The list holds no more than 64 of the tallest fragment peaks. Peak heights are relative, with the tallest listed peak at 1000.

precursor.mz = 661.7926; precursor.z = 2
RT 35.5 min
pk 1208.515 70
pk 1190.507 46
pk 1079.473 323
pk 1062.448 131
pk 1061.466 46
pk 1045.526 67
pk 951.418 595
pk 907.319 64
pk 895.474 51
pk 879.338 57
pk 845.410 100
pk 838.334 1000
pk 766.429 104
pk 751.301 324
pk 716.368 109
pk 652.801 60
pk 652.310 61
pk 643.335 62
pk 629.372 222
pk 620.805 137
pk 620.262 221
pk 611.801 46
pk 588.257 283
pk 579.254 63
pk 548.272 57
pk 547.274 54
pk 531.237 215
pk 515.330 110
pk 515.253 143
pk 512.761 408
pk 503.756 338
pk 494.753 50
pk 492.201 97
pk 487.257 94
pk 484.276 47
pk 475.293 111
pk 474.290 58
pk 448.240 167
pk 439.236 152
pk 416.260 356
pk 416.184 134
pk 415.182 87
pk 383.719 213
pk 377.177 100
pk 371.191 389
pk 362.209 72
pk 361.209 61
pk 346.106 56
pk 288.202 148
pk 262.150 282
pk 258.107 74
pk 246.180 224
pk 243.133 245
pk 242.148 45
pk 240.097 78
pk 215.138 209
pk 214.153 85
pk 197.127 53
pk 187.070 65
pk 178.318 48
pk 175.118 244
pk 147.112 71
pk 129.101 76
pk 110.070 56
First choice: FC[Trioxidation]EEHNVQLR 0.90
PTMs: trioxidation on C2
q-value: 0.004
Measured neutral mass: 1321.571 Da
Order not fixed by the main ion series: none
What each peak is:
110.070	Imm-H
175.118	y1
288.202	y2
383.719	y6^2
416.260	y3
439.236	y7-H2O^2
448.240	y7^2
503.756	y8-H2O^2
512.761	y8^2
515.330	y4
579.254	y9-H2O^2
588.257	y9^2
629.372	y5
766.429	y6
895.474	y7
907.319	b7

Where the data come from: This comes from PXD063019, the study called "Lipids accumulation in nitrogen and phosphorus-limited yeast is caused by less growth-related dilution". The study's record names Yarrowia lipolytica and Rhodotorula toruloides. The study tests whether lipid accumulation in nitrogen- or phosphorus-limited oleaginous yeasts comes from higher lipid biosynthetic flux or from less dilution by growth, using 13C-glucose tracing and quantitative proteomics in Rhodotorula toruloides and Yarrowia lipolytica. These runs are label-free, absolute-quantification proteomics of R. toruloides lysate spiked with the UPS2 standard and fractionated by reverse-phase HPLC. Experimental condition: strain: IFO0880; material: cells; method: label-free data-dependent acquisition, Orbitrap Fusion Lumos. Protein cleavage by trypsin. MS2 fragmentation method: HCD.